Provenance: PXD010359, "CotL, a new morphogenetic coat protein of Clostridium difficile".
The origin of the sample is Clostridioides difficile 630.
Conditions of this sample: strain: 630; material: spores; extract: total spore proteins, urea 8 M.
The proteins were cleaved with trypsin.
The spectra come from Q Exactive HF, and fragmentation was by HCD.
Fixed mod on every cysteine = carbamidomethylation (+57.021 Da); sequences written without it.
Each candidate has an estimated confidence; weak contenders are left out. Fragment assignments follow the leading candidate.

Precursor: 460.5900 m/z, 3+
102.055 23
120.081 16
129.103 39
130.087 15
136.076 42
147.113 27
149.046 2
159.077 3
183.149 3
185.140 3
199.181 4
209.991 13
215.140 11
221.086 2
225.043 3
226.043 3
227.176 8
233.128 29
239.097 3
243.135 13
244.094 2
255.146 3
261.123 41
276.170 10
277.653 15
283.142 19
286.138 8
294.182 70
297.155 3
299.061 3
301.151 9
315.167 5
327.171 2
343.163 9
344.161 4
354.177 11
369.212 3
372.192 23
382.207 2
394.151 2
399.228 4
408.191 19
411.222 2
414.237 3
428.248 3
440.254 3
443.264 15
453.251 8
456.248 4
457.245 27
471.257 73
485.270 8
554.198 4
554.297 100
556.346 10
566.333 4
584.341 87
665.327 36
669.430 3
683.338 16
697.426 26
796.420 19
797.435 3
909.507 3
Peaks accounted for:
102.06 → imm E
120.08 → imm F
129.10 → y1-H2O
130.09 → y1-NH3
136.08 → imm Y
147.11 → y1
199.18 → internal LL-CO
215.14 → internal LE-CO
227.18 → internal LL
233.13 → internal PY-CO
243.14 → internal LE
244.09 → internal GN(deam)A
261.12 → internal PY
276.17 → y2-H2O
277.65 → y4²⁺
283.14 → b3-H2O
286.14 → internal N(deam)AV
294.18 → y2
301.15 → b3
343.16 → internal GN(deam)AV
354.18 → b4-H2O
372.19 → b4
399.23 → internal N(deam)AVL
408.19 → internal PYF
443.26 → a5
453.25 → b5-H2O
457.25 → y3
471.26 → b5
554.30 → y4
556.35 → a6
566.33 → b6-H2O
584.34 → b6
665.33 → y5-H2O
669.43 → a7
683.34 → y5
697.43 → b7
796.42 → y6
909.51 → y7
What it could be:
  KGN(deam)AVLLEPYFK	98%
Modifications: deamidation on N3; Molecular formula: C66H102N14O18; Error: -1.1 ppm; Protein: Elongation factor G (fusA, Q18CF4)